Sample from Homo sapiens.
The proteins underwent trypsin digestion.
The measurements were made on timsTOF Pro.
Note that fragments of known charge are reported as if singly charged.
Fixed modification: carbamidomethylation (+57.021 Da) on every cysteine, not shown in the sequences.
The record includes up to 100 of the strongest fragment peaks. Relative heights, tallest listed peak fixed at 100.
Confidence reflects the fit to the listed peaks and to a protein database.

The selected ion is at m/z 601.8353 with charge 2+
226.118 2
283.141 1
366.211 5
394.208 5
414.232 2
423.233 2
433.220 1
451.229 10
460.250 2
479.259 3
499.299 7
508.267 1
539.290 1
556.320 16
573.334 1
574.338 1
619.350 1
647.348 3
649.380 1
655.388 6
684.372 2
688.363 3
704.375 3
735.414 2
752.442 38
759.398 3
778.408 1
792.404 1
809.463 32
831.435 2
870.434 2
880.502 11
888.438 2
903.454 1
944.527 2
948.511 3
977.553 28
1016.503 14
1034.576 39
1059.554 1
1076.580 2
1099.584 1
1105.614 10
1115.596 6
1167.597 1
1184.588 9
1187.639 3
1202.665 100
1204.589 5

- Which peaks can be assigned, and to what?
  499.299: y5 | 556.320: y6 +G | 655.388: y7 +V | 752.442: y8 +P | 809.463: y9 +G | 880.502: y10 +A | 977.553: y11 +P | 1034.576: y12 +G | 1105.614: y13 +A | 226.118: b3 +PAG | 394.208: b5 +PA | 451.229: b6 +G | 647.348: b8 +PV | 704.375: b9 +G | 539.290: y6-NH3 | 735.414: y8-NH3 | 433.220: b6-H2O | 366.211: a5 | 423.233: a6 | 1202.665: precursor | 283.141: int(GPAG) | 479.259: int(PAGPVG)

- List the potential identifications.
  1. PAGPAGPVGPVGAR | 0.99

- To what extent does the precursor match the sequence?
  The deviation from the calculated m/z of 601.8357 is -0.6 ppm.

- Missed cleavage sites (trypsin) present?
  It has none.